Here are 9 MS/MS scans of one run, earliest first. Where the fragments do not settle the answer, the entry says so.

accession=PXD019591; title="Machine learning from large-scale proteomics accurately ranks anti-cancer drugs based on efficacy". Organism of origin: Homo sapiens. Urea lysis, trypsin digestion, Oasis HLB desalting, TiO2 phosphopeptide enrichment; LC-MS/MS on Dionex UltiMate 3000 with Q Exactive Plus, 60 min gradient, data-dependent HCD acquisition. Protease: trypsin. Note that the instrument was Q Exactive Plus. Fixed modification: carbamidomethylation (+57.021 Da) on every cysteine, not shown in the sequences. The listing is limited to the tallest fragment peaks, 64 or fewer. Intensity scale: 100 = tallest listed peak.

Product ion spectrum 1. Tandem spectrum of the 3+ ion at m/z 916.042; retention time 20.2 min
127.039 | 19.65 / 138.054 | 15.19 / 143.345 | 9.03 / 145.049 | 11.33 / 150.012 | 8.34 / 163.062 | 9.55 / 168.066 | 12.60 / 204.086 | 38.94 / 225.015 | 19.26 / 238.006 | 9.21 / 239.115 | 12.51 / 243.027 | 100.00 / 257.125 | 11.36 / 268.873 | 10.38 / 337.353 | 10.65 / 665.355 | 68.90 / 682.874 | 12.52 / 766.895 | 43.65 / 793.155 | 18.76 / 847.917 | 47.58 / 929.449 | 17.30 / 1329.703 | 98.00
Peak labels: nothing assigned
Plausible peptides: no peptide assigned

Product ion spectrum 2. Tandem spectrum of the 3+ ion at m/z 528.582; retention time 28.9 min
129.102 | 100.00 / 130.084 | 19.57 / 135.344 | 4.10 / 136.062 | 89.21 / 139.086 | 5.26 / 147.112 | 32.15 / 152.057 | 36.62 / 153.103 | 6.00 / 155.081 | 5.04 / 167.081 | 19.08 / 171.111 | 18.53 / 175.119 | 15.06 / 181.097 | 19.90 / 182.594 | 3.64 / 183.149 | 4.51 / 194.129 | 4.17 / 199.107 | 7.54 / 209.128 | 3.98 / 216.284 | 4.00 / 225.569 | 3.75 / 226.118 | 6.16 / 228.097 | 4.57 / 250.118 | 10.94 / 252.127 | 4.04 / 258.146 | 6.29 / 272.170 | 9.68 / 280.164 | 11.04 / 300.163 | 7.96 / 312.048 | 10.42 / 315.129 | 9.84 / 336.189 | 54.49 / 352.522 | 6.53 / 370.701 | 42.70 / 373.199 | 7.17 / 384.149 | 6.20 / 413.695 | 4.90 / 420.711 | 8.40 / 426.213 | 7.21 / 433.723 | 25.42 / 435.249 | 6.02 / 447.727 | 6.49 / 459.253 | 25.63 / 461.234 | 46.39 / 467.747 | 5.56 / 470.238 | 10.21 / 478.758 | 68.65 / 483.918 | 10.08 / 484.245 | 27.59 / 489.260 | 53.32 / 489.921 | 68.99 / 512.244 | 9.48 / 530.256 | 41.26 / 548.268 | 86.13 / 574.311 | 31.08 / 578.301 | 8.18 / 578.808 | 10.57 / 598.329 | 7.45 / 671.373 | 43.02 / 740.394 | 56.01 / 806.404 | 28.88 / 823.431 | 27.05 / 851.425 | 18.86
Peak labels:
y1-H2O 129.102
y1-NH3 130.084
y1 147.112
b2-NH3 199.107
y2-H2O 258.146
int NAE 315.129
y6++ 336.189
y7-H3PO4++ 370.701
b5 461.234
b6-H2O 530.256
b6 548.268
y5 574.311
y6 671.373
y7-H3PO4 740.394
Plausible peptides:
1. KSSTGSPTS[+79.9663]PLNAEK (85%)
2. another sequence or form (15%)
Matched intensity: 43%

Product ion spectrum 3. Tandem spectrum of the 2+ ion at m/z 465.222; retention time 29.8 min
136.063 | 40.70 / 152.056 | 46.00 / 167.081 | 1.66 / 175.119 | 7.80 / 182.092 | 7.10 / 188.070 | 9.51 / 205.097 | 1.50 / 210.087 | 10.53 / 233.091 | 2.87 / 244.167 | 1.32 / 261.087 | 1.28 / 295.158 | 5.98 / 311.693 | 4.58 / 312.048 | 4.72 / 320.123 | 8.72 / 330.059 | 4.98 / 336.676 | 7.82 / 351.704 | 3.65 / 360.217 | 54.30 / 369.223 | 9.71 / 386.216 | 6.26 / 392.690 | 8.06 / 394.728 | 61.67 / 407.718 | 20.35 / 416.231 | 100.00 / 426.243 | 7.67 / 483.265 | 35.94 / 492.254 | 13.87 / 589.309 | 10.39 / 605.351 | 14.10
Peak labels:
y1 175.119
y3 386.216
parent-H3PO4++ 416.231
y4 483.265
Plausible peptides:
1. T[+79.9663]KHPPNR (35%)
2. another sequence or form (65%)

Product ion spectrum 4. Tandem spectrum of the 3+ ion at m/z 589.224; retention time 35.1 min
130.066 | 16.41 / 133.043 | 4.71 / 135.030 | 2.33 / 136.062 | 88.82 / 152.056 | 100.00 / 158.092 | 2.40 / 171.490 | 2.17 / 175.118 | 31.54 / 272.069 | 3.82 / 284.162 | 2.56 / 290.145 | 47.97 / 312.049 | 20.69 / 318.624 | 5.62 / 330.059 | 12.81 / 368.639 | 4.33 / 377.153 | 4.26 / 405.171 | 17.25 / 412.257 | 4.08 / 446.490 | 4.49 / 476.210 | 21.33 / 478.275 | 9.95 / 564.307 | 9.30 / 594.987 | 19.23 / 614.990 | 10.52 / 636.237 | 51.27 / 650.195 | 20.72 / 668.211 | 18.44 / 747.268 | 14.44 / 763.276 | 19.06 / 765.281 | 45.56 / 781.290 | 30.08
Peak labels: nothing assigned
Plausible peptides: unassigned

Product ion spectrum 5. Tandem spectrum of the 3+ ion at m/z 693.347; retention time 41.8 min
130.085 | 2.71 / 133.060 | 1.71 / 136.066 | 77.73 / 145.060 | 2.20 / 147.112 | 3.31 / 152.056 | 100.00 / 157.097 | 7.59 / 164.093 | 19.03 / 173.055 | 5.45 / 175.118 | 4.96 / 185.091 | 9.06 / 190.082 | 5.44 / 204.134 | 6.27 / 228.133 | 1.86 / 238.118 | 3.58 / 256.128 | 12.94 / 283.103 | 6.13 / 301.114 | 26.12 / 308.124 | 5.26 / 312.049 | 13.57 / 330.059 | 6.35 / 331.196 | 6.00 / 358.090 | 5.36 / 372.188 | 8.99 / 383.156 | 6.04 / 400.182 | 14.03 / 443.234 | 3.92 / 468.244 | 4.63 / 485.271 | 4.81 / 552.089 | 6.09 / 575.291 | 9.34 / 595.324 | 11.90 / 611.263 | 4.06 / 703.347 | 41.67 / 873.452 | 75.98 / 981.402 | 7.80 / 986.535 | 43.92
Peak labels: nothing assigned
Plausible peptides: none found

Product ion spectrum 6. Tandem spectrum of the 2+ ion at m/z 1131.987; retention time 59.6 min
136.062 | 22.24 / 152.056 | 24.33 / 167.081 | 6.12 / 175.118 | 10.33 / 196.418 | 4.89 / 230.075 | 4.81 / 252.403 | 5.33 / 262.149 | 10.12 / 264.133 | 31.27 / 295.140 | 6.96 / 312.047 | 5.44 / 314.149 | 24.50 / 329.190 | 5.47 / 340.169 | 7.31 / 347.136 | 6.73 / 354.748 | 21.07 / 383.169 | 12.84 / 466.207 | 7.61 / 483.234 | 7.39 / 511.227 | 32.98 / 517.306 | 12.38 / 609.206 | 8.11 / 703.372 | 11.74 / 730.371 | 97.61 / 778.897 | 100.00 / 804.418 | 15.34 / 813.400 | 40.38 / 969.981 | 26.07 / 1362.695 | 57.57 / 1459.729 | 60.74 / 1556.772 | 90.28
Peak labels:
y1 175.118
y2 262.149
b4-H3PO4 295.140
y5 517.306
b6-H3PO4 609.206
y7 703.372
y15++ 730.371
y16++ 778.897
y8 804.418
y17-H3PO4++ 813.400
y14 1362.695
y15 1459.729
y16 1556.772
Plausible peptides:
1. AGS[+79.9663]PFS[+79.9663]PPPSSSSLTGEAAISR (90%)
Matched intensity: 67%

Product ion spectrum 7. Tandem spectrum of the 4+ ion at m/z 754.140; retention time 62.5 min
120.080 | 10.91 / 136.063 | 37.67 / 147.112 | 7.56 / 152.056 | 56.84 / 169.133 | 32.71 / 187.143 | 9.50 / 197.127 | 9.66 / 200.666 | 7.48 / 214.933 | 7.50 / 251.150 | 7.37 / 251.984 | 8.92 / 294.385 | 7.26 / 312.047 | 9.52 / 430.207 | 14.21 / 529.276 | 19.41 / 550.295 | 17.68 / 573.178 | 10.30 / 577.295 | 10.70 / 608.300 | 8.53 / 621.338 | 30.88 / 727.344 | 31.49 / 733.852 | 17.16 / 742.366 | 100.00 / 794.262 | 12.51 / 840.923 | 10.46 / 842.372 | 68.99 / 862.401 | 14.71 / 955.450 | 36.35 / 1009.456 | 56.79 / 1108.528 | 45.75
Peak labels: nothing assigned
Plausible peptides: no peptide assigned

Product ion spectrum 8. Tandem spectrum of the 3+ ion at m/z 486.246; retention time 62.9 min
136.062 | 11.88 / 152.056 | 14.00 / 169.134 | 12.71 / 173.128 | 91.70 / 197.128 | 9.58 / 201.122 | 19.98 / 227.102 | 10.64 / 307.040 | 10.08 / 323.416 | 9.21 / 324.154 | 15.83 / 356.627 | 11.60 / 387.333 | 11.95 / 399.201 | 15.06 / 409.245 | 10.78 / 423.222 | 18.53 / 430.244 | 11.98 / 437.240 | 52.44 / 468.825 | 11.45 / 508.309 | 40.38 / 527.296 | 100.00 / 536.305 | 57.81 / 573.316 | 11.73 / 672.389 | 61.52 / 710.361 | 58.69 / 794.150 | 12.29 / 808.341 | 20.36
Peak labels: nothing assigned
Plausible peptides: not identified

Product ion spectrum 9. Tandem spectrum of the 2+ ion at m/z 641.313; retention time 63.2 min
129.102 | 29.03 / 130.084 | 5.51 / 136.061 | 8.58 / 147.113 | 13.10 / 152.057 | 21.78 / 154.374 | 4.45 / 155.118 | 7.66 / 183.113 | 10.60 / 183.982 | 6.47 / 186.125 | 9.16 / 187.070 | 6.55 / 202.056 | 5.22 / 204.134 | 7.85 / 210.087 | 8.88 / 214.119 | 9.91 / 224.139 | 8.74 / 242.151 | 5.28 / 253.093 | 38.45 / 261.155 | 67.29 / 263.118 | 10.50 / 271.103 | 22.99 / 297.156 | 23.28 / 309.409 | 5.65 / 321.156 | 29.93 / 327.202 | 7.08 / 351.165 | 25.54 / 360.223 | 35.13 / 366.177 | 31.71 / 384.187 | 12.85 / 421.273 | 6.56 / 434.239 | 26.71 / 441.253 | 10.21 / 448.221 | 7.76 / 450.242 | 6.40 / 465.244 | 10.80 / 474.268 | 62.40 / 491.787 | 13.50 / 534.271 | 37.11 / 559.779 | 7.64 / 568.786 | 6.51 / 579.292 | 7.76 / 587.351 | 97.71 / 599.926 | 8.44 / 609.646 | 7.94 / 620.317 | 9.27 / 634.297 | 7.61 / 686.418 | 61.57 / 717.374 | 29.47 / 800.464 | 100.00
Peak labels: nothing assigned
Plausible peptides: no confident match